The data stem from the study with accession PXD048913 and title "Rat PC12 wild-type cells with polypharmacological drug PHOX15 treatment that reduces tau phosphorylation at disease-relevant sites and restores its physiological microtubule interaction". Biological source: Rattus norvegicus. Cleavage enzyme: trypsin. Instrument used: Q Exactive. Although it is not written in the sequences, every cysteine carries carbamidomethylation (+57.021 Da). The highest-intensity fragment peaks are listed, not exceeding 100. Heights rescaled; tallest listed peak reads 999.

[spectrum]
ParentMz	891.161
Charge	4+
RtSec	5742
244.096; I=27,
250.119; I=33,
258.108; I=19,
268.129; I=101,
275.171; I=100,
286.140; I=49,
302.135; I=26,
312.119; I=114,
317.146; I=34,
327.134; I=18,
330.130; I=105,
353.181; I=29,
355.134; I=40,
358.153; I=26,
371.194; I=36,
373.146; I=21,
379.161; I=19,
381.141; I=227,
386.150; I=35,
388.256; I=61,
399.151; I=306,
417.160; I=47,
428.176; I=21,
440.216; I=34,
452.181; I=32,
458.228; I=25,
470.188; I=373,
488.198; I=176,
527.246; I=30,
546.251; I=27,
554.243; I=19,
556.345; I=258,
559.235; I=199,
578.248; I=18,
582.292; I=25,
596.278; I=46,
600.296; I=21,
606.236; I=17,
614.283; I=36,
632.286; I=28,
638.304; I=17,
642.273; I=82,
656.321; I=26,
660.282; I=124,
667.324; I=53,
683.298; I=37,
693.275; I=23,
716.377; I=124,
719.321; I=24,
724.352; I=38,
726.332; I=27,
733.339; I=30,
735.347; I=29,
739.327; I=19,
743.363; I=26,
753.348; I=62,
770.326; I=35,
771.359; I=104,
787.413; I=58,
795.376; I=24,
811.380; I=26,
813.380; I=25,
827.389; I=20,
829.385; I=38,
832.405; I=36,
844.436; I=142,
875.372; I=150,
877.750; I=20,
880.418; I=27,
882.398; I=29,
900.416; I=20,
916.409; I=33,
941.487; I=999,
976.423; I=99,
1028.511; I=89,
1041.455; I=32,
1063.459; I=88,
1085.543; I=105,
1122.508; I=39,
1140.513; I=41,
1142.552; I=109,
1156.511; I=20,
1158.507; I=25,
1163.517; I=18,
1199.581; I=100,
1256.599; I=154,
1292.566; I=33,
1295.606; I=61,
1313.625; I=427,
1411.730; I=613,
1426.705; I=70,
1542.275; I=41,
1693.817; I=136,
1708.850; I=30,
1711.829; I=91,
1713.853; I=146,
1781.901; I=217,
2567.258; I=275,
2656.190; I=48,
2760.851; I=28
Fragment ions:
- 275.171: y3 +GAK
- 388.256: y4 +L
- 556.345: y6 +PA
- 716.377: y7 +C
- 787.413: y8 +A
- 844.436: y9 +G
- 941.487: y10 +P
- 1028.511: y11 +S
- 1085.543: y12 +G
- 1142.552: y13 +G
- 1199.581: y14 +G
- 600.296: y14 2+
- 1256.599: y15 +G
- 1313.625: y16 +G
- 1426.705: y17 +L
- 1711.829: y20 +PST
- 1295.606: y30 2+
- 330.130: b3 +(ac)-AES
- 417.160: b4 +S
- 488.198: b5 +A
- 559.235: b6 +A
- 660.282: b7 +T
- 875.372: b9 +QS
- 1693.817: y20-H2O
- 312.119: b3-H2O
- 399.151: b4-H2O
- 470.188: b5-H2O
- 642.273: b7-H2O
- 770.326: b8-H2O
- 1041.455: b11-H2O
- 1140.513: b12-H2O
- 302.135: a3
- 632.286: a7
- 258.108: int(GAE)
- 268.129: int(PST-H2O)
- 286.140: int(PST)
- 317.146: int(TQS)
- 371.194: int(SPSV)
- 386.150: int(PGAC)
ID: (ac)-AESSAATQSPSVSSSSSGAEPSTLGGGGGSPGACPALGAK
Estimated probability: 99%
Alternative assignments: none in contention
Modifications: acetylation on the N-terminus; Theoretical neutral mass: 3560.6173 Da; Matched intensity: 61%; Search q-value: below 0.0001; Precursor neutral mass: 3560.615 Da